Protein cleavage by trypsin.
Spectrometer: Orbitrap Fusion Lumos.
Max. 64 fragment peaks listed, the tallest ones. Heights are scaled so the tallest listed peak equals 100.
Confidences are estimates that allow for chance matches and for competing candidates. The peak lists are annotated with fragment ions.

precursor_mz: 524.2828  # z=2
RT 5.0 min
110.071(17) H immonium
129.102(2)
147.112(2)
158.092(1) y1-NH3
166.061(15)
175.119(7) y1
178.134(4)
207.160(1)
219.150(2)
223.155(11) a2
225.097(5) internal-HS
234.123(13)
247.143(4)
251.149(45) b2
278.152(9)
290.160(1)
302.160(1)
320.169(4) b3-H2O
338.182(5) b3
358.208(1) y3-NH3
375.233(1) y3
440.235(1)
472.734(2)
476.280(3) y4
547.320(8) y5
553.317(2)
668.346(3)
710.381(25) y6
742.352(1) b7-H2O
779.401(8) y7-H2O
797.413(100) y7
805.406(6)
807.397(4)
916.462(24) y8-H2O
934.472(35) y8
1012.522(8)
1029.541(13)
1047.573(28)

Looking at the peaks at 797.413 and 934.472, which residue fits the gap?
Spacing 137.059 -> histidine (H), residue mass 137.059.

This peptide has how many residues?
9 residues in total.

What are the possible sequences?
LHSYATSIR, 99%

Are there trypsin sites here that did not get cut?
It has none.

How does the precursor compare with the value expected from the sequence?
That is an error of +0.1 ppm, since the calculated m/z is 524.2827.